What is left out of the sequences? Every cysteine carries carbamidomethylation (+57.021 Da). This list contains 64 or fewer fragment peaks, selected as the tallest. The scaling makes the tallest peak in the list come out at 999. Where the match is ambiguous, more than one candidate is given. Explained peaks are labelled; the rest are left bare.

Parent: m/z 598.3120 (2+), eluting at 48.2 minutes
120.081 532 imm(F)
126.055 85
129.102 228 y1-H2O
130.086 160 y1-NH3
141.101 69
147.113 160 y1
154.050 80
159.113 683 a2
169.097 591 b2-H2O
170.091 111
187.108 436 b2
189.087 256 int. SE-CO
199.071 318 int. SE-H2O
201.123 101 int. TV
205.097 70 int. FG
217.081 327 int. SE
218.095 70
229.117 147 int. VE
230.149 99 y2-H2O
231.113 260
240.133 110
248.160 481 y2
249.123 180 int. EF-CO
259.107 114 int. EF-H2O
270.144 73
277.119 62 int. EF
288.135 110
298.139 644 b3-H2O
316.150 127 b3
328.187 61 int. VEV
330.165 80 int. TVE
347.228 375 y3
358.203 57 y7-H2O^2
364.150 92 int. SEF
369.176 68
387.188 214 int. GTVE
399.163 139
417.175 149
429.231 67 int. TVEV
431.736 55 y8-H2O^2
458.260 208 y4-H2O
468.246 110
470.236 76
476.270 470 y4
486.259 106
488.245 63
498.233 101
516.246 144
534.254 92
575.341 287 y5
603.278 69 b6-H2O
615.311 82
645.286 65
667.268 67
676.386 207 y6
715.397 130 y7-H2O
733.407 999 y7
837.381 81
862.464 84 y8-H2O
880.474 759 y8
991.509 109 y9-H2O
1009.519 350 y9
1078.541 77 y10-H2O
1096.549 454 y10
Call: VSEFGTVEVTK
Probability correct: 99%
Also possible: none found
Formula: C53H86N12O19 | Cleavages seen: 10 of 10 | Precursor neutral mass: 1194.609 Da | Residues the ladder does not order: none

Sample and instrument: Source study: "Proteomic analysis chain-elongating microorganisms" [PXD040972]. Proteins were proteolysed with trypsin. For these measurements the instrument was Q Exactive and fragmentation was done by HCD.